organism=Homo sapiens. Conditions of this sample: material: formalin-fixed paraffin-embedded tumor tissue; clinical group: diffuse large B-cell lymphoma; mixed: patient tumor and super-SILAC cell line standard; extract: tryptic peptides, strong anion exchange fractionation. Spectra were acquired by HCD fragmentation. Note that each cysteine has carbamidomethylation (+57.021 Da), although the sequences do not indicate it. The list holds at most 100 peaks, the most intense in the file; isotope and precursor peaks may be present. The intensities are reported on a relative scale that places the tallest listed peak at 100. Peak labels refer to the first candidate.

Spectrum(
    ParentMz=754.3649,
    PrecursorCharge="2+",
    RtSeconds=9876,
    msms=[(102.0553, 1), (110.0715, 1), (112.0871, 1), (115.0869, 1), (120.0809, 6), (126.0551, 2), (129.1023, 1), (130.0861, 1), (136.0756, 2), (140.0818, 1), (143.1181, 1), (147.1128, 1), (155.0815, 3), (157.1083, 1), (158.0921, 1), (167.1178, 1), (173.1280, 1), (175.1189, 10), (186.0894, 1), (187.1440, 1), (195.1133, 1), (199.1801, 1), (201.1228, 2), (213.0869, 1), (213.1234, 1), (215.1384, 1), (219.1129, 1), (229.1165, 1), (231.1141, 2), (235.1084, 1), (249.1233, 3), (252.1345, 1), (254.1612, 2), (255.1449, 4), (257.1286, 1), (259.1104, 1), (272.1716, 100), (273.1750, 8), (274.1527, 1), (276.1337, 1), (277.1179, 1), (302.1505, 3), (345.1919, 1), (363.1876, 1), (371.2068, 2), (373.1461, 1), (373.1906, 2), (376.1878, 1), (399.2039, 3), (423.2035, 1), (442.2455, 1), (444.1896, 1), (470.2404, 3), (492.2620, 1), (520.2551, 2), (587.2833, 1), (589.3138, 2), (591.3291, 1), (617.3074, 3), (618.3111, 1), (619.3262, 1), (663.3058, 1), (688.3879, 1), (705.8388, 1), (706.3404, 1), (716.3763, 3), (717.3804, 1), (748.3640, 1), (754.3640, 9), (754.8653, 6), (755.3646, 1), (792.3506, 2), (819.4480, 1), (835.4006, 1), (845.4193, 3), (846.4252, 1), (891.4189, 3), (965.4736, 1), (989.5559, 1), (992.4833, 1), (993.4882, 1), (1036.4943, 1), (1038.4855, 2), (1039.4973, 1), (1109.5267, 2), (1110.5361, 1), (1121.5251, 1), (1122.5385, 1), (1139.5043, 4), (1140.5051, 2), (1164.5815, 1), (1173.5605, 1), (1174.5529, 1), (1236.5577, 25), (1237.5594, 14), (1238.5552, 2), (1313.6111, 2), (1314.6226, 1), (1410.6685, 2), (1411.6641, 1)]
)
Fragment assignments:
mz,ion
102.0553,Imm-E
112.0871,Imm-R-NH3
120.0809,Imm-F
155.0815,int(PG)
157.1083,y1-H2O
158.0921,y1-NH3
167.1178,a2
175.1189,y1
195.1133,b2
201.1228,int(VE-CO)
213.0869,int(DP)
219.1129,int(FA)
229.1165,int(VE)
249.1233,int(EF-CO)
252.1345,b3
254.1612,y2-H2O
255.1449,y2-NH3
272.1716,y2
273.1750,y2 13C
276.1337,int(GFA)
277.1179,int(EF)
302.1505,int(PGF)
371.2068,a4
376.1878,int(FVE)
399.2039,b4
423.2035,int(GFAF)
442.2455,a5
470.2404,b5
520.2551,int(PGFAF)
589.3138,a6
617.3074,b6
618.3111,b6 13C
619.3262,int(PGFAFV)
663.3058,y5
705.8388,y12²⁺
706.3404,y12²⁺ 13C
716.3763,b7
717.3804,b7 13C
754.3640,prec²⁺
754.8653,prec²⁺ 13C
755.3646,prec²⁺ 13C2
792.3506,y6
845.4193,b8
846.4252,b8 13C
891.4189,y7
992.4833,b9
993.4882,b9 13C
1038.4855,y8
1039.4973,y8 13C
1109.5267,y9
1110.5361,y9 13C
1121.5251,b10
1122.5385,b10 13C
1236.5577,b11
1237.5594,b11 13C
1238.5552,b11 13C2
1313.6111,y11
1314.6226,y11 13C
1410.6685,y12
1411.6641,y12 13C
Candidate peptides:
1. PPGFAFVEFEDPR (99%)
Mods: none
Elemental formula: C72H98N16O20
Precursor mass error: +0.6 ppm
Neutral mass: 1506.715 Da
Residues whose order the peaks leave open: none